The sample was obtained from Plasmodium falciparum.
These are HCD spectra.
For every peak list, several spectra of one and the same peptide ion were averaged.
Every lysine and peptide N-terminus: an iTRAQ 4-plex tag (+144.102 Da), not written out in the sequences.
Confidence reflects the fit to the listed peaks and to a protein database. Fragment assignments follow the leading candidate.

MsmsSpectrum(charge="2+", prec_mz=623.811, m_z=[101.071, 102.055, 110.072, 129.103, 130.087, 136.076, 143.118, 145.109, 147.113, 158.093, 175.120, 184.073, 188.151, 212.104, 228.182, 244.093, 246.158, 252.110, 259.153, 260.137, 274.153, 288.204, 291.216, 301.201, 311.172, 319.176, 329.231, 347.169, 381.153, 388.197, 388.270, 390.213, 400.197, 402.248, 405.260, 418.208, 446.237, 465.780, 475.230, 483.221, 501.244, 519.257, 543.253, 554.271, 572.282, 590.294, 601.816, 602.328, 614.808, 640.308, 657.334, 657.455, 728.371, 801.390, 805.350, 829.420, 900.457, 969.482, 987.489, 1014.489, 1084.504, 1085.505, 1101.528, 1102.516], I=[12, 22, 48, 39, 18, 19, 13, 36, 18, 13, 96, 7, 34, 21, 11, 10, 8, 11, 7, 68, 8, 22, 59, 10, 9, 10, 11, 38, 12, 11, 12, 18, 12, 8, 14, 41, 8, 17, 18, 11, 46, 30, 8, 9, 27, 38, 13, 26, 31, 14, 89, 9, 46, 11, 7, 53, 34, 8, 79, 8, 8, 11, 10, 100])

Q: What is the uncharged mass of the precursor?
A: By the relation M = (m/z − 1.00728) × 2, M is 1245.607 Da.

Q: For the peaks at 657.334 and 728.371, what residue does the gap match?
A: Gap of 71.037 observed, consistent with residue mass 71.037 for alanine (A).

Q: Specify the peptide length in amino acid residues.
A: It contains 11 residues.

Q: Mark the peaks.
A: 175.120 y1; 446.237 y4; 657.334 y6; 728.371 y7; 829.420 y8; 987.489 y10; 260.137 b1; 347.169 b2; 418.208 b3; 519.257 b4; 590.294 b5; 801.390 b7; 900.457 b8; 158.093 y1-NH3; 543.253 y5-NH3; 640.308 y6-NH3; 969.482 y10-H2O; 400.197 b3-H2O; 501.244 b4-H2O; 572.282 b5-H2O; 319.176 a2; 390.213 a3; 614.808 p-H2O^2; 212.104 PN internal; 311.172 PNV internal; 483.221 PNVGD internal; 145.109 whole tag

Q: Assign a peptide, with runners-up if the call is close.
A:
1) DSATAPNVGDR	99%

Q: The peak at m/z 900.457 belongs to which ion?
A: The ion b8 accounts for m/z 900.457: the first 8 residues (DSATAPNV), charge 1+.

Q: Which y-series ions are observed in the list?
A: y1, y4, y6, y7, y8 and y10.

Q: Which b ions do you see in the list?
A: b1, b2, b3, b4, b5, b7 and b8.